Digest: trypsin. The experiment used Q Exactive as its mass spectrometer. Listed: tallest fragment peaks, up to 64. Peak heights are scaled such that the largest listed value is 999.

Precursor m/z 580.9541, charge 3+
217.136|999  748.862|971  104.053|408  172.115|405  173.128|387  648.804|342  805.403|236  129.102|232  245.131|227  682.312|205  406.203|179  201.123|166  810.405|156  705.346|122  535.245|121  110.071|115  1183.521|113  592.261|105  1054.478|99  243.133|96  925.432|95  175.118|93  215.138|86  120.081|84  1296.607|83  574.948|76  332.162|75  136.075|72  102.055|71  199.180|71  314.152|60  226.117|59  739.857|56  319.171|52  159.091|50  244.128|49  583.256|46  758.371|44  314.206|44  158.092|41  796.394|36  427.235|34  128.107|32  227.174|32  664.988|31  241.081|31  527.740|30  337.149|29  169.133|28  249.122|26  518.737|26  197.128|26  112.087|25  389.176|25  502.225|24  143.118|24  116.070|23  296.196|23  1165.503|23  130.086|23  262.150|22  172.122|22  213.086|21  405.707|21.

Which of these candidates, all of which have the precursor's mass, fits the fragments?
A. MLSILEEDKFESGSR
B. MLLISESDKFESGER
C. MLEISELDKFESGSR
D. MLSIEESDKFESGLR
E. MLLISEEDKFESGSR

Option A.

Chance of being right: 99%
Marked peaks: 175.118 = y1 | 262.150 = y2 | 319.171 = y3 | 406.203 = y4 | 535.245 = y5 | 682.312 = y6 | 810.405 = y7 | 405.707 = y7++ | 925.432 = y8 | 1054.478 = y9 | 527.740 = y9++ | 1183.521 = y10 | 592.261 = y10++ | 1296.607 = y11 | 648.804 = y11++ | 705.346 = y12++ | 748.862 = y13++ | 805.403 = y14++ | 245.131 = b2 | 332.162 = b3 | 158.092 = y1-NH3 | 389.176 = y4-NH3 | 518.737 = y9-H2O++ | 1165.503 = y10-H2O | 583.256 = y10-H2O++ | 739.857 = y13-H2O++ | 796.394 = y14-H2O++ | 314.152 = b3-H2O | 427.235 = b4-H2O | 217.136 = a2 | 574.948 = precursor-H2O+++ | 173.128 = int. LS-CO | 199.180 = int. IL-CO | 201.123 = int. LS | 215.138 = int. LE-CO | 227.174 = int. IL | 243.133 = int. LE | 244.128 = int. DK | 296.196 = int. LSI-H2O | 314.206 = int. LSI | 102.055 = E immonium | 104.053 = M immonium | 112.087 = R-NH3 immonium | 120.081 = F immonium